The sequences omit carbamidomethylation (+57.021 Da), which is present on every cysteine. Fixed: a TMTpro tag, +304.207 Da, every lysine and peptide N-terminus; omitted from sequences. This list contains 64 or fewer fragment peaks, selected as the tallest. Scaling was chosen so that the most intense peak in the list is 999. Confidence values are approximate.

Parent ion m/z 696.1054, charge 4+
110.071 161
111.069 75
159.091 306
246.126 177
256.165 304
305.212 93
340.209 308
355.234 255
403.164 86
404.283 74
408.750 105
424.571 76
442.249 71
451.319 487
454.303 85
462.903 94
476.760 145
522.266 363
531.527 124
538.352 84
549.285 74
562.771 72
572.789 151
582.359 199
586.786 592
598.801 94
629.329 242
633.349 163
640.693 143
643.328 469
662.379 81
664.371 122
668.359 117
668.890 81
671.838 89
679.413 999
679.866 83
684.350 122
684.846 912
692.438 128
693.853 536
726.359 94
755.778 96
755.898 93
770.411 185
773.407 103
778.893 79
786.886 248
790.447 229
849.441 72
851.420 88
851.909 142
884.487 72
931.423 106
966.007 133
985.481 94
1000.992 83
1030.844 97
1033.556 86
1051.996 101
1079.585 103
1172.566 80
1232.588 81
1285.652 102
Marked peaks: 451.32 = y1; 582.36 = y2; 679.41 = y3; 340.21 = y3^2; 404.28 = b1; 633.35 = b3; 770.41 = b4; 442.25 = b5^2; 522.27 = b6^2; 1172.57 = b7; 586.79 = b7^2; 1285.65 = b8; 643.33 = b8^2; 693.85 = b9^2; 786.89 = b10^2; 851.42 = b11^2; 931.42 = b12^2; 1052.00 = b14^2; 662.38 = y3-NH3; 790.45 = y4-NH3; 684.85 = b9-H2O^2; 403.16 = int. ICE; 110.07 = imm H; 159.09 = imm W; 305.21 = intact tag
Proposed peptide: VNDHICEITWECLQPMK (secure)
Modifications: only the fixed ones
Calculated monoisotopic mass: 2780.3945 Da
Share of listed intensity explained: 61%
Bonds covered: 14 of 16
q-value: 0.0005

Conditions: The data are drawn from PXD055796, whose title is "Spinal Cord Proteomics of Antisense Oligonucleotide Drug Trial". The sample is from Homo sapiens. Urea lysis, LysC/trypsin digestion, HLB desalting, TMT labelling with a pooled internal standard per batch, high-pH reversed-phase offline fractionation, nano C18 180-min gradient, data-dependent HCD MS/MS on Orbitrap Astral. Recorded for this sample: run type: fraction series; material: spinal cord tissue; extract: high-pH reversed-phase peptide fraction; fraction: 87. Digestion: trypsin. Fragmentation: HCD; instrument: Orbitrap Astral.